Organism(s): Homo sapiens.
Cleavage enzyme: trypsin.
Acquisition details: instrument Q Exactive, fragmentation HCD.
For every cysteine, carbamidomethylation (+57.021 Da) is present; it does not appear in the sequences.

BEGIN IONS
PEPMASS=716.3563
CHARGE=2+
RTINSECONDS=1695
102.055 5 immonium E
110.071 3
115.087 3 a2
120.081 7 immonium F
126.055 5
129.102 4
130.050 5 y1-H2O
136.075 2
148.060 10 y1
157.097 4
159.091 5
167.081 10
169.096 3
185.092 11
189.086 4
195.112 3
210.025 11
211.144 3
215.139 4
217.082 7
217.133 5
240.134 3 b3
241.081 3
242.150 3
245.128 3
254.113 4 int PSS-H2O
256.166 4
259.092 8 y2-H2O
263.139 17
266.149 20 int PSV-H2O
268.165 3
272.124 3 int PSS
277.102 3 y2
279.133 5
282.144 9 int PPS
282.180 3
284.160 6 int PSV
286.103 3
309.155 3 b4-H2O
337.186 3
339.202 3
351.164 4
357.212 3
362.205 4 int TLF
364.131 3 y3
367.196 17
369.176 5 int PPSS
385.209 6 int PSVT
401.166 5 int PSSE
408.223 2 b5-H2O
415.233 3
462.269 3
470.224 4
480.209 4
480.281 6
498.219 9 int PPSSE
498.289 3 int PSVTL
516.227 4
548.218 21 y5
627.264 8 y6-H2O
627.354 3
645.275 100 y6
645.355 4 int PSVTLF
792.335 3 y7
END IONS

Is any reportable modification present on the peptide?
No modifications to list.

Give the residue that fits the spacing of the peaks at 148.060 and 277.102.
The peaks are 129.042 apart, matching glutamate (E) with residue mass 129.043.

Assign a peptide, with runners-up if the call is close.
AAPSVTLFPPSSEE (confidence 99%)

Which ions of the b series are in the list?
b3.